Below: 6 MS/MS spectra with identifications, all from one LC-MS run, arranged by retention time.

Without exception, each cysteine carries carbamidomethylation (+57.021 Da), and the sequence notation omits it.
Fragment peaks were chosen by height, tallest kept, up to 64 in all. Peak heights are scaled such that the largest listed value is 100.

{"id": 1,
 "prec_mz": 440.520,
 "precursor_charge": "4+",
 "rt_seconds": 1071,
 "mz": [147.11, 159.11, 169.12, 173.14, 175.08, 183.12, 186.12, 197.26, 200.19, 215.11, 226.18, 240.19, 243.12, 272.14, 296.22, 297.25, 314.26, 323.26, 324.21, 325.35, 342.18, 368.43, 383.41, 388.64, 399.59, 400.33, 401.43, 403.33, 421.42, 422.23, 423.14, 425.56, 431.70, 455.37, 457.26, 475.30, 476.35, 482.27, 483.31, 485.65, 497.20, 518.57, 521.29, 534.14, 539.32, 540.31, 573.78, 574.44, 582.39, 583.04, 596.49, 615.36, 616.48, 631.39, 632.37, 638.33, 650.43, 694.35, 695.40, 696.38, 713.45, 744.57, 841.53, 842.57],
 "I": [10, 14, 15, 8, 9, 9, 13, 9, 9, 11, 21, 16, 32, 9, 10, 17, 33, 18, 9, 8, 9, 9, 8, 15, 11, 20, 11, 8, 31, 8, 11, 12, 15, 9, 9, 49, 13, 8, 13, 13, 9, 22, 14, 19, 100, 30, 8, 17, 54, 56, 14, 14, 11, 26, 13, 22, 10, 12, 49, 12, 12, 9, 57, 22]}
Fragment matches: {"147.11": "y(1)", "615.36": "y(5)", "841.53": "y(7)", "421.42": "y(7) 2+", "485.65": "y(8) 2+", "534.14": "y(9) 2+", "582.39": "y(10) 2+", "272.14": "b(3)", "596.49": "b(6)", "183.12": "b(2)-H2O", "173.14": "a(2)", "400.33": "y(3) or b(4)", "744.57": "y(6) or y(13) 2+", "842.57": "y(7) iso1"}
Peptide call: LSAKPVPPKPESKPRK
Match confidence: almost certain
Runners-up: -

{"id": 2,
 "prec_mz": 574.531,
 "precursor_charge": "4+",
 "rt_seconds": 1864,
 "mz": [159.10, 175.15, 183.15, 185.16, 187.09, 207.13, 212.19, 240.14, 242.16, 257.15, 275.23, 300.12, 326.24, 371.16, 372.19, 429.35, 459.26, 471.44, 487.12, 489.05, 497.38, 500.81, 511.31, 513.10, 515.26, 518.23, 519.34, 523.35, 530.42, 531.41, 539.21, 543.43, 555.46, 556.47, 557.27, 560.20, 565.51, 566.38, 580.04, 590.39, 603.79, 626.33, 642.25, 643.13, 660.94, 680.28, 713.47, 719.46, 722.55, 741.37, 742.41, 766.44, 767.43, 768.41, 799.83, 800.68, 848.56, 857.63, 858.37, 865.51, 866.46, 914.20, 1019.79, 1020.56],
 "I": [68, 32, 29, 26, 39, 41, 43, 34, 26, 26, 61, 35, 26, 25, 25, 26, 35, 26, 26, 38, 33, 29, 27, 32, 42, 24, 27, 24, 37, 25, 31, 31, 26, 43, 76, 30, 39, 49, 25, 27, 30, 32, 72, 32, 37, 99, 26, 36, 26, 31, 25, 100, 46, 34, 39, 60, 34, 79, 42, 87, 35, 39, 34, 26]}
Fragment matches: {"175.15": "y(1)", "766.44": "y(6)", "865.51": "y(7)", "429.35": "y(10) 3+", "857.63": "y(14) 2+", "914.20": "y(15) 2+", "642.25": "y(16) 3+", "1019.79": "y(18) 2+", "680.28": "y(18) 3+", "713.47": "y(19) 3+", "159.10": "b(2)", "767.43": "y(6) iso1", "866.46": "y(7) iso1"}
Peptide call: ASVGGPLDGQKEYKVSSCEQR
Match confidence: almost certain
Runners-up: -

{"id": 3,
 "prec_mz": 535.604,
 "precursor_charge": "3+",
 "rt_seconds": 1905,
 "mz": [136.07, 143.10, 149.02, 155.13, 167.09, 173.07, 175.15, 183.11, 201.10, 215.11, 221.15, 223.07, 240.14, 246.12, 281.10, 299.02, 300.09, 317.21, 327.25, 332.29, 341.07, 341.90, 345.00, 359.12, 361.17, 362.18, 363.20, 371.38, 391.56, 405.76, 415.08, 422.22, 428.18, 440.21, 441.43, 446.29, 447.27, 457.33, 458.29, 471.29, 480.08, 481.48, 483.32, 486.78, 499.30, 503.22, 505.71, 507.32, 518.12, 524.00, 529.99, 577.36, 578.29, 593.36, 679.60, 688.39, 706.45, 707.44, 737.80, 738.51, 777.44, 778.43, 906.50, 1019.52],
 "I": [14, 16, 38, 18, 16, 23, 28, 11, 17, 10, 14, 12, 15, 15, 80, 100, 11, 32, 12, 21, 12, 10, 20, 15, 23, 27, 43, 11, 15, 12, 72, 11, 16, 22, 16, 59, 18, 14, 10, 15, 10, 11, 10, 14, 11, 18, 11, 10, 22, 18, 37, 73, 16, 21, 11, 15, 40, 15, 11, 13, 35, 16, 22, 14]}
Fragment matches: {"175.15": "y(1)", "246.12": "y(2)", "317.21": "y(3)", "446.29": "y(4)", "577.36": "y(5)", "706.45": "y(6)", "777.44": "y(7)", "906.50": "y(8)", "1019.52": "y(9)", "738.51": "y(13) 2+", "201.10": "b(2)", "415.08": "b(7) 2+", "688.39": "y(6)-H2O", "183.11": "b(2)-H2O", "405.76": "b(7)-H2O 2+", "173.07": "a(2)", "529.99": "parent-H2O 3+", "447.27": "y(4) iso1", "578.29": "y(5) iso1", "707.44": "y(6) iso1", "778.43": "y(7) iso1"}
Peptide call: EAKEKLEAEMEAAR
Match confidence: almost certain
Runners-up: -

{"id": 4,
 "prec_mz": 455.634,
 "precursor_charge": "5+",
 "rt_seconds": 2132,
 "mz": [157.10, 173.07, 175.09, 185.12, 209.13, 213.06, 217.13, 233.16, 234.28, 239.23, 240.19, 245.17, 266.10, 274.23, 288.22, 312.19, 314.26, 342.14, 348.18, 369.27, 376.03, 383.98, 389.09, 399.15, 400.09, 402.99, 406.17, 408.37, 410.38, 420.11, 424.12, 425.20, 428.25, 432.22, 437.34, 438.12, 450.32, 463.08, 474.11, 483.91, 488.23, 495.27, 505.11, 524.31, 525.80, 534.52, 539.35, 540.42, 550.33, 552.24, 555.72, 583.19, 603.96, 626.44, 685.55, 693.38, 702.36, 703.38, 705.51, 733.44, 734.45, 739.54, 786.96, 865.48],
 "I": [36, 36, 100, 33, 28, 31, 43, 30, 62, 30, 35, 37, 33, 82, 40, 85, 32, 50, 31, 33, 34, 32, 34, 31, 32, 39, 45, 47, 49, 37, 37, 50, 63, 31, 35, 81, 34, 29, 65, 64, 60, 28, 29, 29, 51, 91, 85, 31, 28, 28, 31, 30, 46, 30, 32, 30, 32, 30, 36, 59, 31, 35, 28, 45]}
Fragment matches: {"175.09": "y(1)", "312.19": "y(2)", "425.20": "y(3)", "539.35": "y(4)", "702.36": "y(5)", "865.48": "y(6)", "603.96": "y(9) 2+", "705.51": "b(13) 2+", "786.96": "b(14) 2+", "540.42": "y(4) iso1"}
Peptide call: KQKTDASTAHPPFYYNIHR
Match confidence: highly likely
Runners-up: -

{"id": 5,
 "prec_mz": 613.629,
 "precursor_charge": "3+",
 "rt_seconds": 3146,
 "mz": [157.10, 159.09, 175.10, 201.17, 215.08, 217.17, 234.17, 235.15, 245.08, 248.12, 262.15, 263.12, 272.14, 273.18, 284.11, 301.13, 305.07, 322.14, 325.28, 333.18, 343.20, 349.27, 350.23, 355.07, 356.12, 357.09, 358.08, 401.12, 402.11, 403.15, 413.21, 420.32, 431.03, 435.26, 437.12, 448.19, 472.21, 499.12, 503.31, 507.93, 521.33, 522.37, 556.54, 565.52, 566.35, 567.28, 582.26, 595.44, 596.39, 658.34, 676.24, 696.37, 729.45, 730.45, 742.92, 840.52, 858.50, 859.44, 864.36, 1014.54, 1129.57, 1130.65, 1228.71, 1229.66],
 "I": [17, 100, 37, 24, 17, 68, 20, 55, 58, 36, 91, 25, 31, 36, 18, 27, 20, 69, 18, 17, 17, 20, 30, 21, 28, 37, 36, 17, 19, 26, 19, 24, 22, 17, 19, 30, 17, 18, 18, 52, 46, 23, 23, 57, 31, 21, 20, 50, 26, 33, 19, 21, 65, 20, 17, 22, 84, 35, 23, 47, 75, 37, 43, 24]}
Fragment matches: {"175.10": "y(1)", "262.15": "y(2)", "349.27": "y(3)", "420.32": "y(4)", "1014.54": "y(10)", "507.93": "y(10) 2+", "742.92": "y(14) 2+", "864.36": "y(16) 2+", "355.07": "b(3)", "356.12": "b(6) 2+", "413.21": "b(7) 2+", "157.10": "y(1)-H2O", "402.11": "y(4)-H2O", "403.15": "y(4)-NH3"}
Peptide call: (pyro)-QNEERANPKANSPASSR
Match confidence: almost certain
Runners-up: -

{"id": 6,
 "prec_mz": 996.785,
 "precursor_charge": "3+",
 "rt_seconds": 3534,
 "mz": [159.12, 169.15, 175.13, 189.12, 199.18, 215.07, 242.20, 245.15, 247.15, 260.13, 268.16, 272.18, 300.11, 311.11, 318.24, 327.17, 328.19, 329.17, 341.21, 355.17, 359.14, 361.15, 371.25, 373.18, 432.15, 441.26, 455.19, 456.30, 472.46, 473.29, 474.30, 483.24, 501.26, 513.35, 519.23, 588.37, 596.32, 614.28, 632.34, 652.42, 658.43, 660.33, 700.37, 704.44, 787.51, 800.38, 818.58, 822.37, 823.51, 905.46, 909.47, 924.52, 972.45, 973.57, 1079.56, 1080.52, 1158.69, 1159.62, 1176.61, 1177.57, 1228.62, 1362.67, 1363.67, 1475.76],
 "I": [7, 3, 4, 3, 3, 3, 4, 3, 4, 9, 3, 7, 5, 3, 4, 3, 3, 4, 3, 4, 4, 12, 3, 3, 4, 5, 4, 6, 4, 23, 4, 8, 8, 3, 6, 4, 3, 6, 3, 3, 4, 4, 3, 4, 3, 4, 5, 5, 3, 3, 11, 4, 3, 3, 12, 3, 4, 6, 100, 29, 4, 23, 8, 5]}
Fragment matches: {"175.13": "y(1)", "272.18": "y(2)", "371.25": "y(3)", "472.46": "y(4)", "700.37": "y(6)", "972.45": "y(9)", "1475.76": "y(13)", "247.15": "b(2)", "318.24": "b(3)", "658.43": "b(6)", "483.24": "b(8) 2+", "1079.56": "b(9)", "1228.62": "y(11)-NH3", "1362.67": "y(24)-H2O 2+", "300.11": "b(3)-H2O", "1080.52": "b(9) iso1"}
Peptide call: MDAIKVFCNM(ox)ETGETCINASPMTVPR
Match confidence: almost certain
Runners-up: -

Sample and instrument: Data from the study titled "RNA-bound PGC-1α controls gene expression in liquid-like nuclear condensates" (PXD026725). In terms of species, the sample is from Mus musculus. The study asks how the C-terminal domain of the transcriptional coactivator PGC-1α binds RNA and assembles protein complexes in muscle cells. Recombinant His-tagged PGC-1α CTD was used to pull down interacting proteins from C2C12 myotube nuclear extracts, with or without RNase treatment, against no-bait controls; TMT proteomics was also performed. C2C12 myotube nuclear extracts incubated with His-tagged PGC-1α CTD (or no bait), RNase A or RNasin pretreatment; His pull-down, TCA precipitation, trypsin digest, C18 cleanup; nanoLC-MS/MS DDA on Orbitrap Fusion Lumos; Progenesis export. Digestion of the proteins employed trypsin. Fragment masses are of low resolution, good to about 0.5 m/z.